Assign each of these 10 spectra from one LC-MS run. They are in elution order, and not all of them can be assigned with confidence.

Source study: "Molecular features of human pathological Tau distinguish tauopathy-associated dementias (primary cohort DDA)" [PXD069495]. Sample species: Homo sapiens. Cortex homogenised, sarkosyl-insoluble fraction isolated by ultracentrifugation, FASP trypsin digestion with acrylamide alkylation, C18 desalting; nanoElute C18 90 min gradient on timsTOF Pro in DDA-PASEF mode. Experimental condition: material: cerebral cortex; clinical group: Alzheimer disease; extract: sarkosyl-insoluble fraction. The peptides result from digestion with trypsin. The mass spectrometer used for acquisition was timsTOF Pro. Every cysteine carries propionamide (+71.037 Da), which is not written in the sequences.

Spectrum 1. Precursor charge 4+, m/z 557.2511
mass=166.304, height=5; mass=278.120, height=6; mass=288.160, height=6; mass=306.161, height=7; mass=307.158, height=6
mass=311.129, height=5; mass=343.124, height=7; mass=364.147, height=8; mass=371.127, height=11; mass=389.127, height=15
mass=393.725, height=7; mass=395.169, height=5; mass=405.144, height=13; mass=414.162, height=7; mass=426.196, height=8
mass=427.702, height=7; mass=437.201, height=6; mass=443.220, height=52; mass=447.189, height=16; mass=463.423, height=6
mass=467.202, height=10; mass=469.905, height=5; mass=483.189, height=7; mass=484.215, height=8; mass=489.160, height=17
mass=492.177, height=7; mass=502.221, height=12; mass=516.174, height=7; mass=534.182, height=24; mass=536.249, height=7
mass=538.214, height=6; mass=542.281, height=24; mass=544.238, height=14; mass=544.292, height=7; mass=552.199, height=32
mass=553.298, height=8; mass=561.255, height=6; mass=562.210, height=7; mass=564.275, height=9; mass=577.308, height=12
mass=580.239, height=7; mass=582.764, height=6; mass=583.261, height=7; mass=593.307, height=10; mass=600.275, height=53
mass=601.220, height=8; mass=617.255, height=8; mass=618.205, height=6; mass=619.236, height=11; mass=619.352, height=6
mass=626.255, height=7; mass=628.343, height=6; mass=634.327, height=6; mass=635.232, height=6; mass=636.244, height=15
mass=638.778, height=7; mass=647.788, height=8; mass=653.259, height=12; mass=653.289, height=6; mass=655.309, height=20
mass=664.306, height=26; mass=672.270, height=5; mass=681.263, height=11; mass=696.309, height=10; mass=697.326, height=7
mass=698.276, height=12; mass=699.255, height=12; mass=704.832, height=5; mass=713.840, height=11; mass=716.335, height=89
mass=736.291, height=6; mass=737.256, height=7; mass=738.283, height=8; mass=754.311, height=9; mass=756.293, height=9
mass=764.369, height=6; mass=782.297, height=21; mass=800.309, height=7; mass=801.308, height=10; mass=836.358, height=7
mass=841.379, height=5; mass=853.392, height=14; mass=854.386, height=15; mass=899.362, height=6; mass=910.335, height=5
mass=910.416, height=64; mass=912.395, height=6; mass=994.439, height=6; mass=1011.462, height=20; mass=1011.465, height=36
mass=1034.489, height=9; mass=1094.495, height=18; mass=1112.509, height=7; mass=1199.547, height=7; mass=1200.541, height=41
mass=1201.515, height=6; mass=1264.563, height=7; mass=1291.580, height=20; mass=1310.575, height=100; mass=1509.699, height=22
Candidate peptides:
* YGDSEFTVQSTTGHCVHMR: firm, 99%
Intensity explained: 51%
Source protein: Heterogeneous nuclear ribonucleoprotein F (HNRNPF, P52597)
Precursor neutral mass: 2224.975 Da
Order not fixed by the main ion series: Y1-E5, M18-R19
Fragment ions:
- 1310.575: y11-NH3
- 716.335: y5
- 910.416: y7
- 600.275: y10^2
- 443.220: y3
- 552.199: b5
- 664.306: y11^2
- 534.182: b5-H2O
- 542.281: y4
- 1509.699: y13-H2O
- 782.297: b7-H2O
- 1011.462: y8
- 655.309: y11-H2O^2
- 1094.495: y9-H2O
- 853.392: y6
- 405.144: b4-H2O
- 699.255: b6
- 713.840: y12^2
- 681.263: b6-H2O
- 426.196: y3-NH3
- 836.358: y6-NH3
- 1112.509: y9
- 1199.547: y10
- 306.161: y2
- 800.309: b7
- 764.369: y13^2
- 994.439: y8-NH3
- 704.832: y12-H2O^2

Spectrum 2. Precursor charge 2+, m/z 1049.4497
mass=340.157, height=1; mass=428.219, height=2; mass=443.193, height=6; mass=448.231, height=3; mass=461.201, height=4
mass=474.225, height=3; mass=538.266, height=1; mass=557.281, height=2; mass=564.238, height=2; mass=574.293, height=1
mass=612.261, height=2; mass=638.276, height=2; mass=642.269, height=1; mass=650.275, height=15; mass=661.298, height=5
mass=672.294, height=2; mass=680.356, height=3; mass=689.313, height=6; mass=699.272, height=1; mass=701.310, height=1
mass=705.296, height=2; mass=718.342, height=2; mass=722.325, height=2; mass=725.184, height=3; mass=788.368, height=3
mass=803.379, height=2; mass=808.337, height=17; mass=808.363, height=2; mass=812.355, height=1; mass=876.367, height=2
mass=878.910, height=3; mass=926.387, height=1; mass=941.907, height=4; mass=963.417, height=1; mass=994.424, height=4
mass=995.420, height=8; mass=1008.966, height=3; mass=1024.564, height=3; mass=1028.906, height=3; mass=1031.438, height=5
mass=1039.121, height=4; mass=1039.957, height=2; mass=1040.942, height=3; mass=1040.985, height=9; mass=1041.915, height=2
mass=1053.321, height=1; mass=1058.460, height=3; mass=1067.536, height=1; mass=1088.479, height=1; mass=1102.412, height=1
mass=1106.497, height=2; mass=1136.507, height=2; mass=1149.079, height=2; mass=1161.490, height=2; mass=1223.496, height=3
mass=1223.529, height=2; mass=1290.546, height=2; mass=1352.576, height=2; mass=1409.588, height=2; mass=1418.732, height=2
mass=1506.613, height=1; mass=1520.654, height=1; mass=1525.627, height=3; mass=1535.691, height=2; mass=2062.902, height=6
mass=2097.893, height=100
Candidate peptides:
* SQSGTLDGESAAWSASGEDSR: firm, 99%
Intensity explained: 60%
Source protein: Tuberin (TSC2, P49815)
Precursor neutral mass: 2096.885 Da
Order not fixed by the main ion series: S1-Q2, S3-T5, S14-A15, G17-R21
Fragment ions:
- 2097.893: parent
- 808.337: y8
- 650.275: y6
- 443.193: b5-H2O
- 689.313: b7
- 461.201: b5
- 941.907: y19^2
- 994.424: y9
- 1040.942: parent-NH3^2
- 1352.576: y13
- 1290.546: b13
- 1409.588: y14
- 612.261: y12^2
- 1223.529: y12
- 1136.507: y11
- 705.296: y14^2
- 1535.691: b16
- 672.294: b7-NH3
- 574.293: b6
- 1506.613: y15-H2O

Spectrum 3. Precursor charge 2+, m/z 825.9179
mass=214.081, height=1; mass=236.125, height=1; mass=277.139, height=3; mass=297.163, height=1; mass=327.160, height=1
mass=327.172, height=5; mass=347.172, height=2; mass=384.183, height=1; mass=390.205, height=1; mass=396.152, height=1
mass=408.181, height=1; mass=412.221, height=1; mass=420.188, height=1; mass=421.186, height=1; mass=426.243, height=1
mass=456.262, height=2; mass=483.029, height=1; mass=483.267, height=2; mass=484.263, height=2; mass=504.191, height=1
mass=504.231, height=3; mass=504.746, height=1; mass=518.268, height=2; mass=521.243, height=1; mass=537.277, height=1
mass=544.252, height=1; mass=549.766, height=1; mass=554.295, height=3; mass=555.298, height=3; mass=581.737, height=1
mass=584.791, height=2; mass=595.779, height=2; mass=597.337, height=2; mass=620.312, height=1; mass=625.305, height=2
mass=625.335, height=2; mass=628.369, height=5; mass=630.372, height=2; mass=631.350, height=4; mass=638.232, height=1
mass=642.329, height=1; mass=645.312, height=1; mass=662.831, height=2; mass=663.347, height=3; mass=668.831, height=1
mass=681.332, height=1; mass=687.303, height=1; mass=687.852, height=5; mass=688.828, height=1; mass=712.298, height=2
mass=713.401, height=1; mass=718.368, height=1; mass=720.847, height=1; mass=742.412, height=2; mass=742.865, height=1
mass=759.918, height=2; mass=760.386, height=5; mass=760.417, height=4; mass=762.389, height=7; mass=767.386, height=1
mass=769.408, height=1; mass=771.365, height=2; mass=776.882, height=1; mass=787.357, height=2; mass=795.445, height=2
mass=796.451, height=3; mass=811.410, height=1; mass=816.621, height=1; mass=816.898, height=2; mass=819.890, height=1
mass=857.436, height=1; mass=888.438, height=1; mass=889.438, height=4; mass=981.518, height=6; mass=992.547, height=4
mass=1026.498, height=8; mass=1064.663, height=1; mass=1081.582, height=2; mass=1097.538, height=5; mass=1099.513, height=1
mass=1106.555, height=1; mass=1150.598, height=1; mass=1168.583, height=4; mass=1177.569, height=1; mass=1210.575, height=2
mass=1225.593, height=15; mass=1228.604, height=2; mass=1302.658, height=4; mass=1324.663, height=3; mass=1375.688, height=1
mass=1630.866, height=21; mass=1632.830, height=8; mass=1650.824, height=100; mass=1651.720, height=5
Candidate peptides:
* RTPAQAAFEKM(+15.99)QEK: good, 90%
Intensity explained: 42%
Source protein: Protein FAM32A (FAM32A, Q9Y421)
Precursor neutral mass: 1649.821 Da
Order not fixed by the main ion series: R1-A4, A7-Q12, E13-K14
Fragment ions:
- 1650.824: parent
- 1225.593: y10
- 1026.498: y8
- 1097.538: y9
- 554.295: b5
- 816.898: parent-H2O^2
- 625.335: b6
- 426.243: b4
- 504.746: y8-H2O^2
- 1375.688: b12
- 688.828: y12-NH3^2
- 537.277: b5-NH3

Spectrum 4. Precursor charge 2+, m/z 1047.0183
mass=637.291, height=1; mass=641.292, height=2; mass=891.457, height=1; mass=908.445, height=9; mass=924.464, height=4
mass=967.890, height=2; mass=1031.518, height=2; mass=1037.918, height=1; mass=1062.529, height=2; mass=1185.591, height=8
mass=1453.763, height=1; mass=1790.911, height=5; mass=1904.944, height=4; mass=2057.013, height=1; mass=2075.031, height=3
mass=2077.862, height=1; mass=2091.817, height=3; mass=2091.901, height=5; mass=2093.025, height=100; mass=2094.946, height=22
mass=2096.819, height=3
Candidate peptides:
* STGGPPGSGPLPGPPSLSSGSGSR: good, 90%
Intensity explained: 75%
Source protein: Arf-GAP with GTPase, ANK repeat and PH domain-containing protein 2 (AGAP2, Q99490)
Precursor neutral mass: 2092.022 Da
Order not fixed by the main ion series: S1-T2, P5-S8, G9-L11, P12-G13, P14-L17, S18-R24
Fragment ions:
- 2093.025: parent
- 908.445: b11
- 1185.591: y13
- 1790.911: y20
- 924.464: y21^2
- 1904.944: y22
- 1031.518: y11
- 641.292: b8
- 1062.529: b13
- 637.291: y7

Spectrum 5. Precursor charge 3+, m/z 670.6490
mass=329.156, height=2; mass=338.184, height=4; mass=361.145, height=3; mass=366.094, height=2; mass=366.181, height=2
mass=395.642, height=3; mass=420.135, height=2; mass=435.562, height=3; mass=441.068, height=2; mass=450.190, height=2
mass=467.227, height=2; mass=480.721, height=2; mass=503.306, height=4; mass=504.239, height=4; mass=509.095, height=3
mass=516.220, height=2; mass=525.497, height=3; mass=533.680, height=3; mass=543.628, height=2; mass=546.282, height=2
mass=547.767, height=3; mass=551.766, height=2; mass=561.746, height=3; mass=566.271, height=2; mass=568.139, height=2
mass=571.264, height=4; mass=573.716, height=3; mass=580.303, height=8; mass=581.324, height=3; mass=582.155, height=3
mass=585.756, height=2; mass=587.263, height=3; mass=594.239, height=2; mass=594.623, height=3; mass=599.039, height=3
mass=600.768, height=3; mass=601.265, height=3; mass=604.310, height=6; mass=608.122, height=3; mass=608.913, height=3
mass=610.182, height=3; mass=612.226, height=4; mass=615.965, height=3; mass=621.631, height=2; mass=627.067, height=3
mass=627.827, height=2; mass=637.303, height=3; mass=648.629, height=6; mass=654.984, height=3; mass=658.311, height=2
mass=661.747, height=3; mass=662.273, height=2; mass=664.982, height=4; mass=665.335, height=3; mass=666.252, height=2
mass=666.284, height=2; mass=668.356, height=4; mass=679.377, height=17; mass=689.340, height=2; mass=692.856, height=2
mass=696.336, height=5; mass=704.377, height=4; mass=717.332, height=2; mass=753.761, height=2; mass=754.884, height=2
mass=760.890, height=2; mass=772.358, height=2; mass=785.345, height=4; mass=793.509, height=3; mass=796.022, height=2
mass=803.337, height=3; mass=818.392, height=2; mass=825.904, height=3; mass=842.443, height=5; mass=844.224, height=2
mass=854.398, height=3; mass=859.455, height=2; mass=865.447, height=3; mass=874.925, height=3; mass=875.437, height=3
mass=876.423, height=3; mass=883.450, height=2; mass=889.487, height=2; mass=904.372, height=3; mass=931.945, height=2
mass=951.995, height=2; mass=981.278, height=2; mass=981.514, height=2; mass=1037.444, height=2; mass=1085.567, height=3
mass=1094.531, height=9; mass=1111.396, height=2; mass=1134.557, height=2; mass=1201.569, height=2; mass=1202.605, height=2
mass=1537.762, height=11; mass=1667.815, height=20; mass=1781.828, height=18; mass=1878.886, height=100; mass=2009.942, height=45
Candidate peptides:
* MPDEDSKIDHYVLEYR: firm, 99%
Intensity explained: 41%
Source protein: Fibronectin type III and SPRY domain-containing protein 1 (FSD1, Q9BTV5)
Precursor neutral mass: 2008.925 Da
Order not fixed by the main ion series: D3-E4, D5-S6, Y15-R16
Fragment ions:
- 1878.886: y15
- 1781.828: y14
- 679.377: y5
- 1537.762: y12
- 1094.531: y8
- 580.303: y4
- 604.310: y9^2
- 842.443: y6
- 338.184: y2
- 668.356: y10^2
- 664.982: parent-NH3^3
- 547.767: y8^2
- 467.227: y3
- 666.284: b11^2
- 516.220: b9^2
- 772.358: b13^2

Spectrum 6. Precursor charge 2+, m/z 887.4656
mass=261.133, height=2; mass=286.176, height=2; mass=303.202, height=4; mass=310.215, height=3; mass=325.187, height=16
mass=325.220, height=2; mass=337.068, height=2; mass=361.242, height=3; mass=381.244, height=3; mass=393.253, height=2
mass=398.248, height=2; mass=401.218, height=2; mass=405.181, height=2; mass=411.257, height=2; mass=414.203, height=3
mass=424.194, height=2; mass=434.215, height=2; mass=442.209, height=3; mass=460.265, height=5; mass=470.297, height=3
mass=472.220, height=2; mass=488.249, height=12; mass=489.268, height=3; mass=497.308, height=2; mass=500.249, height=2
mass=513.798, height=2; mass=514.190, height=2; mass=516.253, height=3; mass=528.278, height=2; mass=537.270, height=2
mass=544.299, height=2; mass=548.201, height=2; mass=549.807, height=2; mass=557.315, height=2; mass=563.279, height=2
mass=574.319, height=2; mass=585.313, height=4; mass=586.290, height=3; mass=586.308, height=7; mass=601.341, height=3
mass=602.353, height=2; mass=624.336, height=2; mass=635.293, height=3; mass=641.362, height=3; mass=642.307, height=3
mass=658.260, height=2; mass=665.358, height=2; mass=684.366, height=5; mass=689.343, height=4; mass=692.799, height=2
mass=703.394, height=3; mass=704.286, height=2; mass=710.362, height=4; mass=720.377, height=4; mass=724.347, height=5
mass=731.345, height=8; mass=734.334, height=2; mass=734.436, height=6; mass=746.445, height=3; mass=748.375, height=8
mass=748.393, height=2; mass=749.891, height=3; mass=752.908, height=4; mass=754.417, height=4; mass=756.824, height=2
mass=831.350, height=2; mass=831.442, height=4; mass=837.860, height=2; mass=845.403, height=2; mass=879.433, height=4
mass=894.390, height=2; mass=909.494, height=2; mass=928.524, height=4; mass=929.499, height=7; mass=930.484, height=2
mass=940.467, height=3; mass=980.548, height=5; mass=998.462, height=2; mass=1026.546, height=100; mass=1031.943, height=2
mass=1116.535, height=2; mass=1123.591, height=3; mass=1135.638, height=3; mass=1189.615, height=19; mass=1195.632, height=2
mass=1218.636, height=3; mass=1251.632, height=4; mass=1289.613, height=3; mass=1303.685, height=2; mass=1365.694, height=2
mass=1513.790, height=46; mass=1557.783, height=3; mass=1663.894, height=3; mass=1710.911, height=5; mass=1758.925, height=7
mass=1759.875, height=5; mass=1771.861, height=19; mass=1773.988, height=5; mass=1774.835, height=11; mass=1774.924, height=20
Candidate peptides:
* LM(+15.99)PNLYPPETIADGVK: firm, 99%
Intensity explained: 48%
Source protein: Serine racemase (SRR, Q9GZT4)
Precursor neutral mass: 1772.917 Da
Order not fixed by the main ion series: L1-M2, P3-N4, P8-E9, A12-D13, G14-K16
Fragment ions:
- 1026.546: y10
- 1513.790: y14
- 1189.615: y11
- 325.187: internal PNL
- 488.249: internal PNLY
- 731.345: b6-NH3
- 748.375: b6
- 586.308: y11-H2O^2
- 929.499: y9
- 585.313: b5
- 720.377: a6
- 303.202: y3
- 703.394: y7
- 489.268: y5
- 557.315: a5
- 602.353: y6
- 472.220: b4
- 286.176: y3-NH3
- 748.393: y14-H2O^2

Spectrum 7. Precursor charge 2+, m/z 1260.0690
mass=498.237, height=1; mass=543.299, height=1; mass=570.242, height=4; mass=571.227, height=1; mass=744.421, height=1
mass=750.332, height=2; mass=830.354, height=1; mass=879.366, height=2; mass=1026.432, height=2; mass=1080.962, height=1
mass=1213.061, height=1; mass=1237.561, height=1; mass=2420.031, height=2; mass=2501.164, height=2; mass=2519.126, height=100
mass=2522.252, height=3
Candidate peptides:
* VPESTGEESLSTYIFESNSEGEK: tentative, 60%
Precursor neutral mass: 2518.123 Da
Fragment ions:
- 2519.126: parent
- 1026.432: y9
- 879.366: y8
- 2420.031: y22
- 750.332: y7

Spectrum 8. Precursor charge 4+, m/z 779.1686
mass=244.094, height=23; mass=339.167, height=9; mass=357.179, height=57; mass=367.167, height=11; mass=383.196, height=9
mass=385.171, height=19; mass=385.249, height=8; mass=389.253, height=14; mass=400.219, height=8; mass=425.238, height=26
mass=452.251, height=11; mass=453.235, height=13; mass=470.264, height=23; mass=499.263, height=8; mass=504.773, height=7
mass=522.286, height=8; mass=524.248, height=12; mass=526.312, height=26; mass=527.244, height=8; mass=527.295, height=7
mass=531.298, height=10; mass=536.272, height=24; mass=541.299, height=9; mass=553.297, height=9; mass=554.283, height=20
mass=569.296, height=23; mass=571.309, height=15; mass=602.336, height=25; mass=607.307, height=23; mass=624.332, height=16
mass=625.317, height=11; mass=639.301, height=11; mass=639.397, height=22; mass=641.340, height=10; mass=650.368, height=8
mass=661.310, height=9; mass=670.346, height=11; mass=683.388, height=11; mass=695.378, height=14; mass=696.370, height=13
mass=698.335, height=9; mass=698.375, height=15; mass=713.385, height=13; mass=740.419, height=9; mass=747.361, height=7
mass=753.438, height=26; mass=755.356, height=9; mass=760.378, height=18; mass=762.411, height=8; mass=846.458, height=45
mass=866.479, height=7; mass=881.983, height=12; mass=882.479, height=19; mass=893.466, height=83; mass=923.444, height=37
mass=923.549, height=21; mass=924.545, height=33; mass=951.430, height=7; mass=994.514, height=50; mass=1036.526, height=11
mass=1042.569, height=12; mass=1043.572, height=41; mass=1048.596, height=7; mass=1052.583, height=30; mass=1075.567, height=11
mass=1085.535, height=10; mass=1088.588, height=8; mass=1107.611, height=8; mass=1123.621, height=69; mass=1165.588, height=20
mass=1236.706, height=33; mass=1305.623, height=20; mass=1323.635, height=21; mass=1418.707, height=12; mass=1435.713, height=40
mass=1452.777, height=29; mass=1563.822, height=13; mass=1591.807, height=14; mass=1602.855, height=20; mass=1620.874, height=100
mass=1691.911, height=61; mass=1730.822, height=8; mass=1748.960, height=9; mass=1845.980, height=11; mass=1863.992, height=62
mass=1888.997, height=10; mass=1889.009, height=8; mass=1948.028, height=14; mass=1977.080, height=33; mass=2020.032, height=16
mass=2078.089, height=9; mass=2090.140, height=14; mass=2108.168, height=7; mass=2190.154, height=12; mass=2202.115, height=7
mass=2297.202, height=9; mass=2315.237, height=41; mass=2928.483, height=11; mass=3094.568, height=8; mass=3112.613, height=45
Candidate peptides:
* ALSDHHVYLEGTLLKPNMVTPGHACPIK with an M+1 precursor: good, 90%
Intensity explained: 25%
Precursor neutral mass: 3112.645 Da (M+1 peak)
Order not fixed by the main ion series: A1-L2, S3-H5, G11-T12, P16-N17, P21-H23, C25-K28
Fragment ions:
- 893.466: y8
- 994.514: y9
- 3112.613: parent
- 1435.713: y13
- 923.444: b8
- 602.336: y5
- 1323.635: b12
- 1305.623: b12-H2O
- 760.378: b7
- 2020.032: b18
- 1948.028: y18
- 1563.822: y14
- 2190.154: y20
- 524.248: b5
- 1418.707: b13-H2O
- 1075.567: y10-H2O
- 1036.526: b9
- 2928.483: y26
- 531.298: y4
- 1888.997: b17
- 661.310: b6
- 2202.115: b20-H2O

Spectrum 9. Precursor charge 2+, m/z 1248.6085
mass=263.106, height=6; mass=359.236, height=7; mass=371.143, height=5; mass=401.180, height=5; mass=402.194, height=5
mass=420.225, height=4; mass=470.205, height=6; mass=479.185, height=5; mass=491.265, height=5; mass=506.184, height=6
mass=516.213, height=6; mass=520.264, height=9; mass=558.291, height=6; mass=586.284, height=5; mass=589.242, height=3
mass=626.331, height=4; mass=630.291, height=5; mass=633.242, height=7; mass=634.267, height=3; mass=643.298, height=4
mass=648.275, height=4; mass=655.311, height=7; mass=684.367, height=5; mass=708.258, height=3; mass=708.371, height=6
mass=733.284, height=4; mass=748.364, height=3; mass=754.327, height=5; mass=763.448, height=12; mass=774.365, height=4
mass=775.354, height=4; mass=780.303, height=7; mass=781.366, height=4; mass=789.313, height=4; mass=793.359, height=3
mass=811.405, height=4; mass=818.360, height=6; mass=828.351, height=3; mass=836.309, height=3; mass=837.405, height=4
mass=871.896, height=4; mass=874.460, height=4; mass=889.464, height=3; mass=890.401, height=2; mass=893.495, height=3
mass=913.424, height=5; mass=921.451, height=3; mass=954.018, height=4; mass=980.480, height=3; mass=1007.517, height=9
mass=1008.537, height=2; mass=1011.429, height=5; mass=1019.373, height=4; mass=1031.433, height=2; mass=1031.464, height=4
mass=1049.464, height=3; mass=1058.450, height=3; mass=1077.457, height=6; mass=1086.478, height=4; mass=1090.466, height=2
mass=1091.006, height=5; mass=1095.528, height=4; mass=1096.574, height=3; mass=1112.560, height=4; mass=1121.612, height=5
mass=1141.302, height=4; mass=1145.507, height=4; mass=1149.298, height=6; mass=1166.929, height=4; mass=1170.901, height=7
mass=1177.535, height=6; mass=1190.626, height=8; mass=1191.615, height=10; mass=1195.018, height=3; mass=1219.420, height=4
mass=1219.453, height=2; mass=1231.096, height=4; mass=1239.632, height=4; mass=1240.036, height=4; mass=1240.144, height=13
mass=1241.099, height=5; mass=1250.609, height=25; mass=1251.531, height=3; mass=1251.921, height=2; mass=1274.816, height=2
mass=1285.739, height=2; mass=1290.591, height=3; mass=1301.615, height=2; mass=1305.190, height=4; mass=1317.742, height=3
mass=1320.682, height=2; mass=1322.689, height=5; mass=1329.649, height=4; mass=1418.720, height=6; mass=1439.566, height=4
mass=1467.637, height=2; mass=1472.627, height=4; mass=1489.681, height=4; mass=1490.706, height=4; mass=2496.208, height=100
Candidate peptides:
* GADFDSWGQLVEAIDEYQILAR: good, 90%
Intensity explained: 12%
Source protein: Axin interactor, dorsalization-associated protein (AIDA, Q96BJ3)
Precursor neutral mass: 2495.202 Da
Order not fixed by the main ion series: G1-D5, S6-G8, Q9-L10, A13-I14, D15-E16, Y17-I19, L20-R22
Fragment ions:
- 763.448: y6
- 1191.615: y10
- 1007.517: y8
- 359.236: y3
- 1077.457: b10
- 506.184: b5
- 874.460: y7-H2O
- 1489.681: b14
- 1049.464: a10
- 836.309: b8
- 1320.682: y11

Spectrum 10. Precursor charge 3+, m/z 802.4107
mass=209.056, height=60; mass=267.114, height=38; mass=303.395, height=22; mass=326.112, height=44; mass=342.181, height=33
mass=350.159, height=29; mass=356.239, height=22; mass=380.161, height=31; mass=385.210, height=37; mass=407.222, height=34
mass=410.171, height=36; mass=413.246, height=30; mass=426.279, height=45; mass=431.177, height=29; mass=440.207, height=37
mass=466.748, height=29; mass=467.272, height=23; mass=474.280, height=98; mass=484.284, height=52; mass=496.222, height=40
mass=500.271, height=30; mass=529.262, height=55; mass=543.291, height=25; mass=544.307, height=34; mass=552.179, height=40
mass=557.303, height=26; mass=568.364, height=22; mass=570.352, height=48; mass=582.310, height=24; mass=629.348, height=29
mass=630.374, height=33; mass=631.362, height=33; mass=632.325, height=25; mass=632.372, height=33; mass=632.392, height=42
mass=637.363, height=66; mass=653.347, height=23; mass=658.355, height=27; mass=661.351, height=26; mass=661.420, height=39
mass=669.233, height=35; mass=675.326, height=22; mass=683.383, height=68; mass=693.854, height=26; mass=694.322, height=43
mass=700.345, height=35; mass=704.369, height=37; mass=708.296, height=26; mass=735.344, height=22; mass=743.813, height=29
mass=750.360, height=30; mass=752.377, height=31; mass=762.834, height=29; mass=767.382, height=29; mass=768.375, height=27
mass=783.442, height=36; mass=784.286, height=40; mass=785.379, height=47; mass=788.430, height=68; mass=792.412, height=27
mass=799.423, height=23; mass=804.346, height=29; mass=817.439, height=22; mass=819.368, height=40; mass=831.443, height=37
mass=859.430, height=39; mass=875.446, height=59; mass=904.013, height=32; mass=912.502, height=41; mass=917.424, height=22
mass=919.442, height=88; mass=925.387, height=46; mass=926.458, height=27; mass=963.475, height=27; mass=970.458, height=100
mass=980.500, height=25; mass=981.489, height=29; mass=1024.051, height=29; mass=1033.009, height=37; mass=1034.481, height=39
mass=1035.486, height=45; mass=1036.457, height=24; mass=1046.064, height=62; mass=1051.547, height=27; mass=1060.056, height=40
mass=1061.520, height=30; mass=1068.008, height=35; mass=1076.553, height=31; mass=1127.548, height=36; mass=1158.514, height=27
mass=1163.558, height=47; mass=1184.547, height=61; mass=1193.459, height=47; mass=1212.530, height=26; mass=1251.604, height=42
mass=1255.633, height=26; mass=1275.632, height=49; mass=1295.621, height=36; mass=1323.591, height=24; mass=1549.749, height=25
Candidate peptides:
* AQALLADVDTLLFDCDGVLWR: good, 90%
Intensity explained: 14%
Source protein: Glycerol-3-phosphate phosphatase (PGP, A6NDG6)
Precursor neutral mass: 2404.210 Da
Order not fixed by the main ion series: A1-D7, V8-T10, L11-F13, C15-D16, G17-V18, L19-R21
Fragment ions:
- 474.280: y3
- 919.442: y7
- 683.383: b7
- 1163.558: y9-H2O
- 1035.486: y8 isotope
- 1034.481: y8
- 704.369: y11^2
- 630.374: y5
- 981.489: b10-NH3
- 980.500: b10-H2O